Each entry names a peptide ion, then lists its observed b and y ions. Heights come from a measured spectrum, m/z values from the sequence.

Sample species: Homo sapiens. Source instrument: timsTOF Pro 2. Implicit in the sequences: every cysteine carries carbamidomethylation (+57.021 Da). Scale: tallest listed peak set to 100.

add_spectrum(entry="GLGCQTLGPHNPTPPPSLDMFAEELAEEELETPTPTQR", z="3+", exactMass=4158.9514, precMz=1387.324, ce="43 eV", peaks=[
    (501.2780,97,"y4"),
    (699.3784,90,"y6"),
    (800.4261,59,"y7"),
    (929.4687,57,"y8"),
    (1300.6379,100,"y11"),
    (1333.6317,66,"b13"),
    (1687.2983,54,"y30²⁺")
])

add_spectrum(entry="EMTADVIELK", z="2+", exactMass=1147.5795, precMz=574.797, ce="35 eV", peaks=[
    (261.0904,39,"b2"),
    (362.1380,62,"b3"),
    (389.2395,31,"y3"),
    (502.3235,58,"y4"),
    (601.3920,36,"y5"),
    (716.4189,80,"y6"),
    (760.3546,35,"b7"),
    (787.4560,52,"y7"),
    (888.5037,100,"y8")
])

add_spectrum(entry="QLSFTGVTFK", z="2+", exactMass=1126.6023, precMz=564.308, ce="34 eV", peaks=[
    (242.1499,56,"b2"),
    (294.1812,43,"y2"),
    (395.2289,100,"y3"),
    (551.3188,15,"y5"),
    (652.3665,15,"y6"),
    (799.4349,67,"y7"),
    (834.4356,31,"b8"),
    (886.4669,73,"y8")
])

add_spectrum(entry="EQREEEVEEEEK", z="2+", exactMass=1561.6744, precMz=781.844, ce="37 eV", peaks=[
    (405.1980,83,"y3"),
    (534.2406,81,"y4"),
    (663.2832,84,"y5"),
    (801.3373,50,"b6"),
    (900.4058,17,"b7"),
    (1029.4484,43,"b8"),
    (1149.4794,100,"y9"),
    (1158.4910,13,"b9"),
    (1287.5336,31,"b10"),
    (1416.5762,16,"b11")
])

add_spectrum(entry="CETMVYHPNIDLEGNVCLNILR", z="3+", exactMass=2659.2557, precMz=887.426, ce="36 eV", peaks=[
    (288.2030,77,"y2"),
    (391.1282,25,"b3"),
    (444.2602,61,"y7²⁺"),
    (515.3300,41,"y4"),
    (522.1687,66,"b4"),
    (529.7924,61,"y9²⁺"),
    (566.7311,100,"b9²⁺"),
    (621.2371,47,"b5"),
    (623.2732,66,"b10²⁺"),
    (628.4141,66,"y5"),
    (680.7867,75,"b11²⁺"),
    (788.4447,65,"y6"),
    (801.8500,59,"b13²⁺"),
    (830.3607,56,"b14²⁺"),
    (870.4591,44,"y15²⁺"),
    (887.3822,59,"b15²⁺"),
    (887.5131,37,"y7"),
    (921.3593,21,"b7"),
    (936.9164,53,"b16²⁺"),
    (938.9885,64,"y16²⁺"),
    (1001.5561,22,"y8"),
    (1020.5202,68,"y17²⁺"),
    (1058.5775,47,"y9"),
    (1070.0544,26,"y18²⁺"),
    (1073.4738,10,"b18²⁺"),
    (1135.5747,36,"y19²⁺"),
    (1186.0985,73,"y20²⁺"),
    (1187.0372,40,"b20²⁺"),
    (1187.6201,9,"y10"),
    (1245.5391,34,"b10"),
    (1300.7042,19,"y11"),
    (1659.7141,9,"b14")
])

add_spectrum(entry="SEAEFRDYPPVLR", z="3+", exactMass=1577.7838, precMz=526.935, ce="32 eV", peaks=[
    (484.3242,59,"y4"),
    (581.3770,46,"y5"),
    (581.8220,87,"y9²⁺"),
    (646.3433,81,"y10²⁺"),
    (681.8619,95,"y11²⁺"),
    (744.4403,12,"y6"),
    (746.3832,100,"y12²⁺")
])

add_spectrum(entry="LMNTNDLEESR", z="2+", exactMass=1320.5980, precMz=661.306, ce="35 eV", peaks=[
    (359.1747,70,"b3"),
    (460.2224,89,"b4"),
    (520.2361,63,"y4"),
    (574.2654,98,"b5"),
    (633.3203,40,"y5"),
    (748.3472,100,"y6"),
    (862.3901,62,"y7"),
    (963.4378,42,"y8"),
    (1060.4615,26,"b9"),
    (1077.4807,56,"y9"),
    (1208.5212,76,"y10")
])

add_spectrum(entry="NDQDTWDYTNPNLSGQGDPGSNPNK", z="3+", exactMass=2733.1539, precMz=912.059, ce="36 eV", peaks=[
    (357.1825,23,"y7²⁺"),
    (358.1357,12,"b3"),
    (358.2085,19,"y3"),
    (414.6960,3,"y8²⁺"),
    (443.2067,17,"y9²⁺"),
    (472.2514,17,"y4"),
    (473.1627,27,"b4"),
    (507.2360,15,"y10²⁺"),
    (535.7467,38,"y11²⁺"),
    (559.2834,13,"y5"),
    (574.2103,34,"b5"),
    (579.2627,23,"y12²⁺"),
    (616.3049,19,"y6"),
    (635.8047,38,"y13²⁺"),
    (713.3577,65,"y7"),
    (741.3526,100,"y15²⁺"),
    (760.2897,32,"b6"),
    (798.3741,28,"y16²⁺"),
    (828.3846,26,"y8"),
    (848.8979,30,"y17²⁺"),
    (875.3166,38,"b7"),
    (885.4061,47,"y9"),
    (930.4296,11,"y18²⁺"),
    (987.9431,13,"y19²⁺"),
    (1013.4647,25,"y10"),
    (1038.3799,10,"b8"),
    (1070.4861,11,"y11"),
    (1080.9827,32,"y20²⁺"),
    (1131.5065,15,"y21²⁺"),
    (1139.4276,16,"b9"),
    (1157.5182,22,"y12"),
    (1189.0200,16,"y22²⁺"),
    (1253.0493,17,"y23²⁺"),
    (1253.4706,26,"b10"),
    (1270.6022,10,"y13"),
    (1384.6451,12,"y14"),
    (1464.5663,8,"b12"),
    (1481.6979,16,"y15"),
    (1577.6503,11,"b13")
])

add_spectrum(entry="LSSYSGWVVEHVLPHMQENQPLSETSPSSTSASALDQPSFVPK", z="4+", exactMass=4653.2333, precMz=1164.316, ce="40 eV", peaks=[
    (244.1656,49,"y2"),
    (337.6972,100,"y6²⁺"),
    (343.2340,47,"y3"),
    (551.3006,41,"y10²⁺"),
    (577.3344,48,"y5"),
    (672.8328,41,"b12²⁺"),
    (674.3872,23,"y6"),
    (802.4457,17,"y7"),
    (859.9334,41,"y17²⁺"),
    (903.4494,39,"y18²⁺"),
    (917.4727,19,"y8"),
    (1030.5568,22,"y9"),
    (1040.5015,22,"b18²⁺"),
    (1097.5229,32,"b19²⁺"),
    (1101.5939,39,"y10"),
    (1161.5522,57,"b20²⁺"),
    (1188.6259,19,"y11"),
    (1259.6631,18,"y12"),
    (1266.6206,52,"b22²⁺"),
    (1425.1818,59,"b25²⁺")
])

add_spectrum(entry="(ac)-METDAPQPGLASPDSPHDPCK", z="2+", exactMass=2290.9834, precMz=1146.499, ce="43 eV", peaks=[
    (404.1962,73,"y3"),
    (519.1755,90,"b4"),
    (590.2126,95,"b5"),
    (687.2654,95,"b6"),
    (753.3348,100,"y6"),
    (840.3669,52,"y7"),
    (1052.4465,85,"y9"),
    (1139.4786,35,"y10"),
    (1210.5157,15,"y11"),
    (1380.6212,15,"y13")
])

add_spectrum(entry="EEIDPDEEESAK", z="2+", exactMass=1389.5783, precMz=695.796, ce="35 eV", peaks=[
    (259.0925,41,"b2"),
    (305.1819,38,"y3"),
    (487.2035,44,"b4"),
    (563.2672,29,"y5"),
    (692.3098,13,"y6"),
    (807.3367,56,"y7"),
    (828.3257,5,"b7"),
    (904.3894,100,"y8"),
    (957.3683,34,"b8"),
    (1019.4164,37,"y9"),
    (1132.5005,40,"y10"),
    (1261.5431,20,"y11")
])

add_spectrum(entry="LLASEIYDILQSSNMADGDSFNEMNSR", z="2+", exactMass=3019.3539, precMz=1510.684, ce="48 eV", peaks=[
    (376.1939,15,"y3"),
    (507.2344,100,"y4"),
    (750.3199,65,"y6"),
    (905.4615,88,"b8"),
    (984.4203,83,"y8"),
    (1018.5455,48,"b9"),
    (1131.6296,17,"b10"),
    (1271.4957,83,"y11"),
    (1346.7202,46,"b12"),
    (1473.5732,29,"y13"),
    (1678.8357,74,"b15")
])